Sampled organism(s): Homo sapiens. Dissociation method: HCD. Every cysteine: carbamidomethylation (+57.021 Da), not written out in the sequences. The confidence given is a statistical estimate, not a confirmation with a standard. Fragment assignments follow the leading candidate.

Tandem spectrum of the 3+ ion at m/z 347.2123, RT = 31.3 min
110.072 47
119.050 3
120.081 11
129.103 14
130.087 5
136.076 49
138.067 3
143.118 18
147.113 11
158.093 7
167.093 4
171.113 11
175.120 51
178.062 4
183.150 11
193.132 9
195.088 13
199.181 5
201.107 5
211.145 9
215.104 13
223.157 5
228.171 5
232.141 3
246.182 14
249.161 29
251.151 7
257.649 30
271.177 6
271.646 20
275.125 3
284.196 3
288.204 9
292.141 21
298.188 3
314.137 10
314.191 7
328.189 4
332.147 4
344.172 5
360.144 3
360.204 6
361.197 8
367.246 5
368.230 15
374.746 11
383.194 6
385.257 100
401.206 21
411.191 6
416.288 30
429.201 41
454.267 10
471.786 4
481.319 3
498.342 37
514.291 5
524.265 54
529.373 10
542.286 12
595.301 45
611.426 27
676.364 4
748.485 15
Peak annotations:
ion	m/z
y3	385.257
y1	175.120
immonium H	110.072
b4	429.201
y4	498.342
y5	611.426
b3	292.141
a4	401.206
b5++	271.646
y6	748.485
y3-NH3	368.230
int GH	195.088
b4++	215.104
b5	542.286
int LP-CO	183.150
y6++	374.746
int LP	211.145
y3++	193.132
y2	288.204
int HL	251.151
y1-NH3	158.093
y2-NH3	271.177
b4-H2O	411.191
int HL-CO	223.157
y3-H2O	367.246
a5	514.291
int GH-CO	167.093
b6++	328.189
int GHH	332.147
y8++	471.786
int HH	275.125
y4-NH3	481.319
Best match: PGHHLLPLR
Certainty: very high
Not ruled out: none close
Molecular formula: C48H78N16O10
Cleavages seen: 7 of 8
From protein: Sphingosine 1-phosphate receptor 2 (S1PR2, O95136)
Taxon: Homo sapiens
Residues the ladder does not order: G2-H3